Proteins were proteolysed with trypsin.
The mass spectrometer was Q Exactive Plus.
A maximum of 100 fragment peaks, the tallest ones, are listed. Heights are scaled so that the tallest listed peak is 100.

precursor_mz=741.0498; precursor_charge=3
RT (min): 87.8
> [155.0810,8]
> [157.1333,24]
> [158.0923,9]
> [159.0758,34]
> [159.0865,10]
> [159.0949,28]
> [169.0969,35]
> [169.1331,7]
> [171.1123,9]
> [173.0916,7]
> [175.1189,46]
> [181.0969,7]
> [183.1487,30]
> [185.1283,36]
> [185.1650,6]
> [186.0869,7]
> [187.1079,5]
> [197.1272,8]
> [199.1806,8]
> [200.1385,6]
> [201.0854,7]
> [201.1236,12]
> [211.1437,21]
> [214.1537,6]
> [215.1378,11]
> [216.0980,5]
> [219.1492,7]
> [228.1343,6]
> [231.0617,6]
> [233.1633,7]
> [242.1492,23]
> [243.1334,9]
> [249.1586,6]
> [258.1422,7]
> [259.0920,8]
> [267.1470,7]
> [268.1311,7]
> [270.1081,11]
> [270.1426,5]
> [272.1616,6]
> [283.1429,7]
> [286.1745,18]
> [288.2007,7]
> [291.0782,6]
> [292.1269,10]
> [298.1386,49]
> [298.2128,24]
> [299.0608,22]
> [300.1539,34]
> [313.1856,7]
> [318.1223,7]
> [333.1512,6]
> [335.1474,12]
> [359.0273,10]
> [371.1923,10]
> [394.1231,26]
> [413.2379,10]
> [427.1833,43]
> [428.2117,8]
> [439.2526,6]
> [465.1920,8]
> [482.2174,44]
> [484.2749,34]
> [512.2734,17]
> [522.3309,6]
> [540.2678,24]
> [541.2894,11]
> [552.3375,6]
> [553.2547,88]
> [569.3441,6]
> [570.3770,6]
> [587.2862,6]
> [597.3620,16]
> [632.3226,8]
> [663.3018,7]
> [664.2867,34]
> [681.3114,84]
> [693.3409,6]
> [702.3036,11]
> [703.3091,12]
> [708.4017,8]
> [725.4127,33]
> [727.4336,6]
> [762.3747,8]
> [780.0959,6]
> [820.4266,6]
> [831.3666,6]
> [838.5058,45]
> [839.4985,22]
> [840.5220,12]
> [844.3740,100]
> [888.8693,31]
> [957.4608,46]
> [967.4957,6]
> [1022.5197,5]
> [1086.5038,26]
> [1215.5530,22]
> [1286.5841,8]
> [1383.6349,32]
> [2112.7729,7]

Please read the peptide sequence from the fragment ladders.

The 3+ precursor at m/z 741.0498 corresponds to a neutral mass of 2220.128 Da.

y ions: C-terminus first, starting mass water plus a proton (19.018):
y1 175.1189: +156.1011 = R
y2 335.1474: +160.0285 = C(+57.02)
y3 482.2174: +147.0700 = F
y4 553.2547: +71.0373 = A
y5 681.3114: +128.0567 = Q
y6 844.3740: +163.0626 = Y
y7 957.4608: +113.0868 = L/I
y8 1086.5038: +129.0430 = E
y9 1215.5530: +129.0492 = E
y10 1286.5841: +71.0311 = A
y11 1383.6349: +97.0508 = P
Step from the final y ion to the whole peptide (MH+): 837.50 = residues left unassigned

The b series goes from the N-terminus, and its starting value is a proton (1.007):
b2 185.1283: +184.1210 = possibly A + L/I
b3 298.2128: +113.0845 = L/I
b4 484.2749: +186.0621 = E(+57.02)
b5 597.3620: +113.0871 = L/I
b6 725.4127: +128.0507 = Q
b7 838.5058: +113.0931 = L/I

Together the steps give (184.1210 Da)LE[Carbamidomethyl]LQLPAEELYQAFC[Carbamidomethyl]R, with each open stretch written as its mass. L is written for L/I.

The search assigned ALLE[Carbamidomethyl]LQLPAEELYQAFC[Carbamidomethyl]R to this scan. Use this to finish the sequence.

AL accounts for the 184.1210 gap (calc. 184.121).
The whole peptide comes to 2220.125 Da, against 2220.128 measured.

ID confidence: fairly high, 85%
Fragment ions:
ion	m/z
a2	157.1333
y1-NH3	158.0923
PA internal	169.0969
AE-CO internal	173.0916
y1	175.1189
LP-CO internal	183.1487
b2	185.1283
AE internal	201.0854
LP internal	211.1437
LQ-CO internal	214.1537
EL-CO internal	215.1378
LQ internal	242.1492
EL internal	243.1334
EE internal	259.0920
LE[Carbamidomethyl]-CO internal	272.1616
YQ internal	292.1269
PAE internal	298.1386
b3	298.2128
LE[Carbamidomethyl] internal	300.1539
y2-NH3	318.1223
y2	335.1474
LLE[Carbamidomethyl] internal	413.2379
PAEE internal	427.1833
E[Carbamidomethyl]LQ internal	428.2117
y3-NH3	465.1920
y3	482.2174
b4	484.2749
PAEEL internal	540.2678
y4	553.2547
b5	597.3620
y5-NH3	664.2867
y5	681.3114
b6	725.4127
b7	838.5058
y6	844.3740
y7	957.4608
y8	1086.5038
y9	1215.5530
y10	1286.5841
y11	1383.6349